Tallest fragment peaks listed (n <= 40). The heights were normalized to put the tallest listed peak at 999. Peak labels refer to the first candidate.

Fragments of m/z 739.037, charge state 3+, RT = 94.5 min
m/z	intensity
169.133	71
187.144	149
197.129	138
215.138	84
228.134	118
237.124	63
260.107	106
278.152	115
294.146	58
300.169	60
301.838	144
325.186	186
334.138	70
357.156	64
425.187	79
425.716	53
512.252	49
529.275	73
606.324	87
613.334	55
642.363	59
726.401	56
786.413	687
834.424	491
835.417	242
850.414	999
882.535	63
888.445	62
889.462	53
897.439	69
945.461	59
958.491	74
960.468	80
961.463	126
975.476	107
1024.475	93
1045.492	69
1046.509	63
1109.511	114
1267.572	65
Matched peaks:
* 850.41 = y7
* 786.41 = y7-CH4SO
* 325.19 = b3-H2O
* 187.14 = a2
* 197.13 = b2-H2O
* 278.15 = y2
* 1109.51 = y9
* 260.11 = int(MQ)
* 606.32 = y5
* 215.14 = b2
* 960.47 = y8-H2O
* 529.28 = b4
* 357.16 = int(MQP)
* 300.17 = int(WL)
* 642.36 = b5
* 512.25 = b4-NH3
Proposed peptides:
1. LTQWLTYSLMQPM[Oxidation]QSIMK	75%
2. LTQWLTYSLM[Oxidation]QPMQSIMK	10%
From protein: Uncharacterized protein (SMACR_03939, A0A8S9A350); Location: 389-406; Species: Sordaria macrospora

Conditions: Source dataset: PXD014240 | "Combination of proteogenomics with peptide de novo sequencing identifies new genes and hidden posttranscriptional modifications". In terms of species, the sample is from Sordaria macrospora. The sample: strain: R19027 (wild type); genotype: wild type; genome: PRJNA391581; material: mycelium; time: 7 days; medium: BMM liquid medium; method: trypsin digestion, pH 8. Digestion: trypsin.